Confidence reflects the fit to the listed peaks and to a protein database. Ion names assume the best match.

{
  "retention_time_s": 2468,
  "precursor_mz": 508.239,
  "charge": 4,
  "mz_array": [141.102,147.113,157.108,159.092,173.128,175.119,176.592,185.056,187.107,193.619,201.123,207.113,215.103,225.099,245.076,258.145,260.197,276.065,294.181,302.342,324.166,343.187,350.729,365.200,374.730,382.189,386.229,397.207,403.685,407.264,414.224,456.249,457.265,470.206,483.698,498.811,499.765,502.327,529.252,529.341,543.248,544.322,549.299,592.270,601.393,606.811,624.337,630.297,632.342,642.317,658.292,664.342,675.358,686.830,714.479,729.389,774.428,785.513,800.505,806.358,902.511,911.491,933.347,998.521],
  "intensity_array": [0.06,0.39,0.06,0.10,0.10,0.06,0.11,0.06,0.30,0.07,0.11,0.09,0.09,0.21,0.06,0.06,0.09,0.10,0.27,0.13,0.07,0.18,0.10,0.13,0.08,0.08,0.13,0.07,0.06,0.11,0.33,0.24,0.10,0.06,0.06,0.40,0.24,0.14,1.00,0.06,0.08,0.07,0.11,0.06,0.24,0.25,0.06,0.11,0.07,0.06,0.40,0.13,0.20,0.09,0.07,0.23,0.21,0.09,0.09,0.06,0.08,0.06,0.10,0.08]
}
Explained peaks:
147.113 y1 +K
294.181 y2 +F
407.264 y3 +L
544.322 y4 +H
675.358 y5 +M
774.428 y6 +V
911.491 y7 +H
456.249 y7++
998.521 y8 +S
499.765 y8++
549.299 y9++ +V
606.811 y10++ +D
686.830 y11++ +C[+57.0215]
343.187 b2 +RW
414.224 b3 +A
529.252 b4 +D
658.292 b5 +E
933.347 b7 +C[+57.0215]D
386.229 a3
630.297 a5
187.107 int. VS
215.103 int. DV
225.099 int. SH
245.076 int. DE
276.065 int. C[+57.0215]D
324.166 int. VSH
382.189 int. MHL
159.092 imm(W)
Rank 1: RWADEC[+57.0215]DVSHVMHLFK
Est. probability: 0.99
Chemical formula: C89H132N26O25S2
Calculated mass: 2028.9298 Da
Intensity explained: 61%
Cleavages seen: 14 of 15
Organism: Giardia duodenalis

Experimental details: Organism(s): Giardia duodenalis assemblage B. The sample: strain: WBC6; material: trophozoites; genotype: wild type (untransfected); medium: modified TYI-S-33. The sample was digested using trypsin. Instrument and fragmentation method: Q Exactive HF, HCD.